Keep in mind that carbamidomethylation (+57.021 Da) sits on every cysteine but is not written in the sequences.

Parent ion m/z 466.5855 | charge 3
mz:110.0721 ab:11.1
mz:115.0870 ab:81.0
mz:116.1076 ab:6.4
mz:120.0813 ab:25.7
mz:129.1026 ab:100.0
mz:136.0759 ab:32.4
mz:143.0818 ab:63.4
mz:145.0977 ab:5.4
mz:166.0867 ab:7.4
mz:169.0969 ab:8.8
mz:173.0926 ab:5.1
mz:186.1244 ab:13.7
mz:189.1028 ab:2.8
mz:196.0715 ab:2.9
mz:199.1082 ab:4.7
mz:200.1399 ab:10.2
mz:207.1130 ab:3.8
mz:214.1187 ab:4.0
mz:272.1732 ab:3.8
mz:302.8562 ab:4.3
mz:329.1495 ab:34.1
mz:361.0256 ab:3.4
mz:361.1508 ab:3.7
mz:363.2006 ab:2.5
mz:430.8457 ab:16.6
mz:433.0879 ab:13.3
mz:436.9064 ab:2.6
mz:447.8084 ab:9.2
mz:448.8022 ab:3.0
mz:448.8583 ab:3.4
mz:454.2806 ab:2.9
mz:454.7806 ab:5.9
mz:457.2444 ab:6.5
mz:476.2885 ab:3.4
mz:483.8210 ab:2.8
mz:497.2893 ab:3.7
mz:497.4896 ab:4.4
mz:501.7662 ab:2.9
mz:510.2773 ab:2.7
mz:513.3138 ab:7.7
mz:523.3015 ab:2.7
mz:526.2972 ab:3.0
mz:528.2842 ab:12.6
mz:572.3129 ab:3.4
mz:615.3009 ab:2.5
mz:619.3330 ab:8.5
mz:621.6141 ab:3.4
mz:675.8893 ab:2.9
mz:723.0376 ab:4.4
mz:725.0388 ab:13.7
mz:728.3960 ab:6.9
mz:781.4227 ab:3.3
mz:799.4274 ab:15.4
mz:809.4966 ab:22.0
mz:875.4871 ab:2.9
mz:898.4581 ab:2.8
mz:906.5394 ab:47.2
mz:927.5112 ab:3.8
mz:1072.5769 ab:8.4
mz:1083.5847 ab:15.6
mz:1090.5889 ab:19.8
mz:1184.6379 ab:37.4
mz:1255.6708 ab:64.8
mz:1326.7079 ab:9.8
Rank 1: AAATGKQELAKYF (99%)
Modified residues: none
Share of listed intensity explained: 53%
Backbone bonds with an ion: 9 of 12
Precursor neutral mass: 1396.735 Da
Residues the ladder does not order: G5-K6, Q7-L9
Peak annotations: 166.0867: y1 +F; 329.1495: y2 +Y; 457.2444: y3 +K; 528.2842: y4 +A; 898.4581: y7 +QEL; 1083.5847: y9 +GK; 1184.6379: y10 +T; 1255.6708: y11 +A; 1326.7079: y12 +A; 143.0818: b2 +AA; 214.1187: b3 +A; 619.3330: y11-H2O(2+); 526.2972: b11-H2O(2+); 115.0870: a2; 186.1244: a3; 145.0977: int(AT-CO); 173.0926: int(AT); 200.1399: int(AK); 363.2006: int(AKY); 476.2885: int(LAKY); 120.0813: imm F; 136.0759: imm Y

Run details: Material from Mus musculus was analysed. Which protease was used? None; the peptides were measured undigested. Spectra were acquired on Q Exactive.